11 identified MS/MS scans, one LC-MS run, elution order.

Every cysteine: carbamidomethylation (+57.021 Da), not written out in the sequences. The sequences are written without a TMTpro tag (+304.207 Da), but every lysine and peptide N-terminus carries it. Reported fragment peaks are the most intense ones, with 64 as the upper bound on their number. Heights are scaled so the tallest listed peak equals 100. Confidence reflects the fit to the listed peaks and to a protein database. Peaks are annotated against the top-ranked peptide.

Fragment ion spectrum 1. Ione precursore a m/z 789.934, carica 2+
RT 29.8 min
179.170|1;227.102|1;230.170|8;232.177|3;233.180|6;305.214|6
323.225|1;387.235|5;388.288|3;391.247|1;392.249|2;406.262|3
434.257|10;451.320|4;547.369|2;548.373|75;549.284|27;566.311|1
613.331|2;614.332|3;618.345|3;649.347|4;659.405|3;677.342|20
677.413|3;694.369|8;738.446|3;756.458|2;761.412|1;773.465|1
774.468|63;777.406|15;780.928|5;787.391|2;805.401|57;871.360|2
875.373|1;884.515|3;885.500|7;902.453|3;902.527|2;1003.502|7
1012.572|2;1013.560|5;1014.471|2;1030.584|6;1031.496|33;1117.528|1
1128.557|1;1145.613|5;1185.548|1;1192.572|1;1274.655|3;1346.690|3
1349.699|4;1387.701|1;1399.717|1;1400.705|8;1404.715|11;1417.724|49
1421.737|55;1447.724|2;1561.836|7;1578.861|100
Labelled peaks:
451.320 y1 +K
548.373 y2 +P
677.413 y3 +E
774.468 y4 +P
902.527 y5 +Q
1030.584 y6 +Q
1145.613 y7 +D
434.257 b1 +E
549.284 b2 +D
677.342 b3 +Q
805.401 b4 +Q
902.453 b5 +P
1031.496 b6 +E
1128.557 b7 +P
659.405 y3-H2O
756.458 y4-H2O
884.515 y5-H2O
885.500 y5-NH3
1012.572 y6-H2O
1013.560 y6-NH3
787.391 b4-H2O
1014.471 b6-NH3
406.262 a1
649.347 a3
777.406 a4
1003.502 a6
780.928 p-H2O^2+
1578.861 p
227.102 int PE
305.214 cleaved tag
What it could be:
  EDQQPEPK (99%)

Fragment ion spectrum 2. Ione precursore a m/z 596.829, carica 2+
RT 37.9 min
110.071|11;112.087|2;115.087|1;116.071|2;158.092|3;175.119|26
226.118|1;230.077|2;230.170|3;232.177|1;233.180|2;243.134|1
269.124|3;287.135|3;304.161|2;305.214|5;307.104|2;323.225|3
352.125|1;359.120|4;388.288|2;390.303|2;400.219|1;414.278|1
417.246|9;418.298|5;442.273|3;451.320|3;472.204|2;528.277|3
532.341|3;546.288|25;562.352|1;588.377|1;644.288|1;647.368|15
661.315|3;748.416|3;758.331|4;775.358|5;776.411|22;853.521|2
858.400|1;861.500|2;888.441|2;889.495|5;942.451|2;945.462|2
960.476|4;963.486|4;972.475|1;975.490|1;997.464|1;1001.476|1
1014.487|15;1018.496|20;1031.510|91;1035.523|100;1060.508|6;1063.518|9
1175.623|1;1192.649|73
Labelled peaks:
175.119 y1 +R
304.161 y2 +E
417.246 y3 +I
546.288 y4 +E
661.315 y5 +D
775.358 y6 +N
418.298 b1 +I
532.341 b2 +N
647.368 b3 +D
776.411 b4 +E
889.495 b5 +I
158.092 y1-NH3
287.135 y2-NH3
400.219 y3-NH3
528.277 y4-H2O
644.288 y5-NH3
758.331 y6-NH3
390.303 a1
748.416 a4
861.500 a5
1192.649 p
359.120 int NDE
472.204 int NDEI
112.087 imm. R-NH3
305.214 cleaved tag
What it could be:
  INDEIER (99%)

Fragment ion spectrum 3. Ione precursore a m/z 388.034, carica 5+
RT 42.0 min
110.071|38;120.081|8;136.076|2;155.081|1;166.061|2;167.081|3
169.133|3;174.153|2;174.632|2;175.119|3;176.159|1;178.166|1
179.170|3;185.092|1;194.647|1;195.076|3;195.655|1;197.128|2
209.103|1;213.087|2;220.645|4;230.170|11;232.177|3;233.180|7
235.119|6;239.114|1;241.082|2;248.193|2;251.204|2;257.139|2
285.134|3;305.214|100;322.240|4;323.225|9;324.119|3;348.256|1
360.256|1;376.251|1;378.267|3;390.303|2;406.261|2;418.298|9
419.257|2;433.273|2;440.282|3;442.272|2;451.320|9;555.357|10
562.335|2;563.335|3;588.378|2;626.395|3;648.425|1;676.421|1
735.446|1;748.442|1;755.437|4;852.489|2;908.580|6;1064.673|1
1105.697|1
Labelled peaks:
451.320 y1 +K
588.378 y2 +H
735.446 y3 +F
418.298 b1 +I
555.357 b2 +H
626.395 b3 +A
755.437 b4 +E
852.489 b5 +P
390.303 a1
110.071 imm. H
120.081 imm. F
305.214 cleaved tag
What it could be:
  IHAEPVIHFHK (99%)

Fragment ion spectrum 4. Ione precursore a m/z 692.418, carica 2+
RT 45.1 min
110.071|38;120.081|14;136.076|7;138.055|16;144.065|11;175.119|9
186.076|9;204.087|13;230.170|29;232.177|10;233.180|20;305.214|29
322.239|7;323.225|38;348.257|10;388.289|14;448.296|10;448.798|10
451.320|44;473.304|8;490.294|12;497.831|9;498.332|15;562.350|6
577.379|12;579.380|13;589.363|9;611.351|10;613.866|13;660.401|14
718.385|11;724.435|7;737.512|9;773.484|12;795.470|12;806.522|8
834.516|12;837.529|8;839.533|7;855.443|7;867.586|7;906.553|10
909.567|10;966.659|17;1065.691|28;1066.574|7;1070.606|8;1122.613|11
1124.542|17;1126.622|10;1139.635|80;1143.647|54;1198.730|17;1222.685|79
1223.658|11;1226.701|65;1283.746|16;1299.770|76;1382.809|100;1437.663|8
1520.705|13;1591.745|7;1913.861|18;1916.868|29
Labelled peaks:
451.320 y1 +K
611.351 y2 +C
724.435 y3 +L
795.470 y4 +A
490.294 b2 +GQ
589.363 b3 +V
660.401 b4 +A
773.484 b5 +L
305.214 cleaved tag
What it could be:
  GQVALCK (90%)

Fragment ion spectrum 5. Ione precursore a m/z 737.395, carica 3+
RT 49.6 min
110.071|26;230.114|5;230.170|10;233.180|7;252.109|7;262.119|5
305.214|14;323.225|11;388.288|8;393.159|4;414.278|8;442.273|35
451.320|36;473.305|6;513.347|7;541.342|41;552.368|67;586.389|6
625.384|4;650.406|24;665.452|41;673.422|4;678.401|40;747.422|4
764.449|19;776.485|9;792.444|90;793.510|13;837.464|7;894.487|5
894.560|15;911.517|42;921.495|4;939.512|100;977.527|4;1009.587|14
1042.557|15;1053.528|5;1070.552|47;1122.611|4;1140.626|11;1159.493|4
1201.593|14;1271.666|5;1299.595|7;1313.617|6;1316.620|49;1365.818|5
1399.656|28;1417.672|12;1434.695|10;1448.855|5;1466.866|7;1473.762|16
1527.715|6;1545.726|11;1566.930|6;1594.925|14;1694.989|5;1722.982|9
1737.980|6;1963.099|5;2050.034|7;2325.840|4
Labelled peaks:
451.320 y1 +K
552.368 y2 +T
665.452 y3 +L
793.510 y4 +Q
894.560 y5 +T
1009.587 y6 +D
1140.626 y7 +M
1271.666 y8 +M
442.273 b1 +H
541.342 b2 +V
678.401 b3 +H
792.444 b4 +N
939.512 b5 +F
1070.552 b6 +M
1201.593 b7 +M
1316.620 b8 +D
1417.672 b9 +T
1545.726 b10 +Q
776.485 y4-NH3
1122.611 y7-H2O
921.495 b5-H2O
1053.528 b6-NH3
1299.595 b8-NH3
1399.656 b9-H2O
1527.715 b10-H2O
414.278 a1
513.347 a2
650.406 a3
764.449 a4
911.517 a5
1042.557 a6
230.114 int TQ
252.109 int HN
262.119 int NF
393.159 int NFM
110.071 imm. H
305.214 cleaved tag
What it could be:
  HVHNFMMDTQLTK (99%)

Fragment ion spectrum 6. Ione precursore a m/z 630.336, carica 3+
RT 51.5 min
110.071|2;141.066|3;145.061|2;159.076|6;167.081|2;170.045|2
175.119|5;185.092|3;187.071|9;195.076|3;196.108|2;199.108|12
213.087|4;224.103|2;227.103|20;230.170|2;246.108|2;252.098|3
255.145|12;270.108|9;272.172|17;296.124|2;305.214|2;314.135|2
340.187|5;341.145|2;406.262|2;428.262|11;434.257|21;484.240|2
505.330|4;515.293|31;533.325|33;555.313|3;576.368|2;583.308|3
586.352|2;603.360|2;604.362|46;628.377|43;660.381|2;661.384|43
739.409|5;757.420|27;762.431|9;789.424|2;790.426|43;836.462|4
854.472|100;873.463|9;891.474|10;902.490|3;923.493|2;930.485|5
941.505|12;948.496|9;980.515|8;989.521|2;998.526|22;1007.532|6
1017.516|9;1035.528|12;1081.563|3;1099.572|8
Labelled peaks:
175.119 y1 +R
272.172 y2 +P
428.262 y4 +GV
515.293 y5 +S
628.377 y6 +L
757.420 y7 +E
854.472 y8 +P
941.505 y9 +S
998.526 y10 +G
1099.572 y11 +T
434.257 b1 +E
533.325 b2 +V
604.362 b3 +A
661.384 b4 +G
790.426 b5 +E
891.474 b6 +T
948.496 b7 +G
1035.528 b8 +S
255.145 y2-NH3
739.409 y7-H2O
836.462 y8-H2O
923.493 y9-H2O
980.515 y10-H2O
1081.563 y11-H2O
586.352 b3-H2O
873.463 b6-H2O
930.485 b7-H2O
1017.516 b8-H2O
406.262 a1
505.330 a2
576.368 a3
762.431 a5
1007.532 a8
141.066 int TG-H2O
145.061 int GS
159.076 int TG
167.081 int SP-H2O
185.092 int SP
187.071 int GE
199.108 int PE-CO
227.103 int PE
246.108 int TGS
296.124 int SPE-H2O
314.135 int SPE
340.187 int PEL
484.240 int PELSG
583.308 int PELSGV
305.214 cleaved tag
What it could be:
  EVAGETGSPELSGVPR (99%)

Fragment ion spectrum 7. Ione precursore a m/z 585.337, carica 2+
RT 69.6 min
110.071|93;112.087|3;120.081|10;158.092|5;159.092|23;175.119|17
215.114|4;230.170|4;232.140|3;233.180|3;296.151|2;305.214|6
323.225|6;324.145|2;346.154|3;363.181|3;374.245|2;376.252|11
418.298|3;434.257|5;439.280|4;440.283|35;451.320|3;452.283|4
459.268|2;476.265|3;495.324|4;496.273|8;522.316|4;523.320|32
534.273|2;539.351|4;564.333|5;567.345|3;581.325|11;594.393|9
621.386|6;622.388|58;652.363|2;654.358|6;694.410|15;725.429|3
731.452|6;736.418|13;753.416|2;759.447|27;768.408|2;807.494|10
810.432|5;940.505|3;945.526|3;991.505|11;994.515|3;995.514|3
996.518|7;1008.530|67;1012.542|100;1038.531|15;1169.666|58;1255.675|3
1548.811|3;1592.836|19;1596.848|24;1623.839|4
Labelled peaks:
175.119 y1 +R
232.140 y2 +G
363.181 y3 +M
476.265 y4 +L
736.418 y6 +FI
434.257 b1 +E
581.325 b2 +F
694.410 b3 +I
807.494 b4 +L
158.092 y1-NH3
215.114 y2-NH3
346.154 y3-NH3
1169.666 p
112.087 imm. R-NH3
120.081 imm. F
305.214 cleaved tag
What it could be:
  EFILMGR (90%)

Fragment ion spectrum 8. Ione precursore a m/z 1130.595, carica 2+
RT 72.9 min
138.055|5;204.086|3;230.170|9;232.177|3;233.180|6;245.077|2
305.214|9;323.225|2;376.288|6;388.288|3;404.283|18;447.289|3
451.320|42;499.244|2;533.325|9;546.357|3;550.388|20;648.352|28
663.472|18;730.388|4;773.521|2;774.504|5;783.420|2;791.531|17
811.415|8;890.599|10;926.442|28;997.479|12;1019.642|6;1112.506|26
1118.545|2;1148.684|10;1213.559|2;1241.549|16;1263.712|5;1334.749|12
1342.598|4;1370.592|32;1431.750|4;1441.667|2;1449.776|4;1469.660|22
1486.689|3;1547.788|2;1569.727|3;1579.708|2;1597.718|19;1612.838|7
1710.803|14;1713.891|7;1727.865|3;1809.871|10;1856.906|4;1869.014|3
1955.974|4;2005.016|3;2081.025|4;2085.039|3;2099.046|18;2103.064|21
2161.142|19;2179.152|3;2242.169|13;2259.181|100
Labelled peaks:
451.320 y1 +K
550.388 y2 +V
663.472 y3 +L
791.531 y4 +Q
890.599 y5 +V
1019.642 y6 +E
1148.684 y7 +E
1263.712 y8 +D
1334.749 y9 +A
1449.776 y10 +D
1612.838 y11 +Y
1727.865 y12 +D
1856.906 y13 +E
404.283 b1 +V
533.325 b2 +E
648.352 b3 +D
811.415 b4 +Y
926.442 b5 +D
997.479 b6 +A
1112.506 b7 +D
1241.549 b8 +E
1370.592 b9 +E
1469.660 b10 +V
1597.718 b11 +Q
1710.803 b12 +L
1809.871 b13 +V
773.521 y4-H2O
774.504 y4-NH3
1579.708 b11-H2O
376.288 a1
783.420 a4
1213.559 a8
1342.598 a9
1441.667 a10
1569.727 a11
245.077 int ED
305.214 cleaved tag
What it could be:
  VEDYDADEEVQLVK (99%)

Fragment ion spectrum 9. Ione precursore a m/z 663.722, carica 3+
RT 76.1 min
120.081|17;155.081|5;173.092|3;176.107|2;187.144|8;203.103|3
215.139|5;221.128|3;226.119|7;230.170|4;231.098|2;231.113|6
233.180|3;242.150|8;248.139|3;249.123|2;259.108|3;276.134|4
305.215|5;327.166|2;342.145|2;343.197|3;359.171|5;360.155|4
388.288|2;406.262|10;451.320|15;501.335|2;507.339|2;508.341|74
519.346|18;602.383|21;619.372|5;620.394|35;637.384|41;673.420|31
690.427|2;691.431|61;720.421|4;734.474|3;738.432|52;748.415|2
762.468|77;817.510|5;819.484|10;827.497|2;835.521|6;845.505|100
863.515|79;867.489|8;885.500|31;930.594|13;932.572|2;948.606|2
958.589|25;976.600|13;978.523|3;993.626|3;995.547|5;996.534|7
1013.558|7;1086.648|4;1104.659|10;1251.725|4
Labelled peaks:
451.320 y1 +K
508.341 y2 +G
637.384 y3 +E
738.432 y4 +T
885.500 y5 +F
1013.558 y6 +Q
406.262 b1 +T
519.346 b2 +I
620.394 b3 +T
691.431 b4 +A
762.468 b5 +A
863.515 b6 +T
976.600 b7 +L
1104.659 b8 +Q
1251.725 b9 +F
619.372 y3-H2O
720.421 y4-H2O
867.489 y5-H2O
995.547 y6-H2O
996.534 y6-NH3
501.335 b2-H2O
602.383 b3-H2O
673.420 b4-H2O
845.505 b6-H2O
958.589 b7-H2O
1086.648 b8-H2O
734.474 a5
835.521 a6
948.606 a7
155.081 int TA-H2O
173.092 int TA
187.144 int IT-CO
203.103 int TE-CO
215.139 int IT
221.128 int FT-CO
231.098 int TE
231.113 int FT-H2O
242.150 int LQ
248.139 int QF-CO
249.123 int FT
276.134 int QF
343.197 int TLQ
120.081 imm. F
305.215 cleaved tag
What it could be:
  TITAATLQFTEGK (99%)

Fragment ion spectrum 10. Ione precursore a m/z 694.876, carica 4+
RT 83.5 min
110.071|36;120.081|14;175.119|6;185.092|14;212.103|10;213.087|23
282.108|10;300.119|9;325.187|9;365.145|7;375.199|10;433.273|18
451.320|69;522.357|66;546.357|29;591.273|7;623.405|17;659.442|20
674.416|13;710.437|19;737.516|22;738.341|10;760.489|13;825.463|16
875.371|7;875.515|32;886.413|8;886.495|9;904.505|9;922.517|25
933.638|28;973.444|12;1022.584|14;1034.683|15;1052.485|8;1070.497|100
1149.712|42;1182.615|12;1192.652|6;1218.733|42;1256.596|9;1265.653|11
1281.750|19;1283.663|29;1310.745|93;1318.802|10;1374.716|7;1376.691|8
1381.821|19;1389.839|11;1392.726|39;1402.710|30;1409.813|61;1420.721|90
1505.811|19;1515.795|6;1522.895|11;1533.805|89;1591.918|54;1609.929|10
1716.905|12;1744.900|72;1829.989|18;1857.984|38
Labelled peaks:
175.119 y1 +R
375.199 y3 +AE
591.273 y5 +TD
738.341 y6 +F
737.516 b1 +K
933.638 b3 +PV
1034.683 b4 +T
1149.712 b5 +D
1192.652 b16-H2O^2+
120.081 imm. F
What it could be:
  KPVTDCVISVPSFFTDAER (90%)

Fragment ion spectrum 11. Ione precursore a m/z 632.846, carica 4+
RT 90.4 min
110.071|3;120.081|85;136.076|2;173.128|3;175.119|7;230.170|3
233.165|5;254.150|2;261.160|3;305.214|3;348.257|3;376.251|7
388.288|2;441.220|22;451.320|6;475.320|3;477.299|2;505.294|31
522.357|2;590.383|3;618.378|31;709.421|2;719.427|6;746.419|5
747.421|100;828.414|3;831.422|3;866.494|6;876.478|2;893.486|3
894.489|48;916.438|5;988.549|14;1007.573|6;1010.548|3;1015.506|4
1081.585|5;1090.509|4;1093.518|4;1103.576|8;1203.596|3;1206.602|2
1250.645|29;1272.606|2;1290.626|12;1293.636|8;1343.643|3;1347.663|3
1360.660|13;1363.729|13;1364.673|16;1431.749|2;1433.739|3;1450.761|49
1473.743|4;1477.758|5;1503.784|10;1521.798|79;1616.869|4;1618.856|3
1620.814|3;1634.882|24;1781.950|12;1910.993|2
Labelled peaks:
175.119 y1 +R
441.220 y3 +HE
988.549 y5 +KD
1103.576 y6 +D
1250.645 y7 +F
1363.729 y8 +I
1450.761 y9 +S
1521.798 y10 +A
1634.882 y11 +L
1781.950 y12 +F
1910.993 y13 +E
376.251 b1 +A
505.294 b2 +E
618.378 b3 +L
747.421 b4 +E
894.489 b5 +F
1007.573 b6 +L
1433.739 y9-NH3
1503.784 y10-H2O
1616.869 y11-H2O
876.478 b5-H2O
348.257 a1
477.299 a2
590.383 a3
719.427 a4
866.494 a5
233.165 int FL-CO
261.160 int FL
110.071 imm. H
120.081 imm. F
305.214 cleaved tag
What it could be:
  AELEFLASIFDKDHER (99%)

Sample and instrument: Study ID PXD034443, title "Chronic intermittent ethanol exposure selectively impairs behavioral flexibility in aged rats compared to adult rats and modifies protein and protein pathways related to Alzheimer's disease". Species of origin: Rattus norvegicus. The proteins were cleaved with trypsin. Spectra were acquired on Q Exactive HF.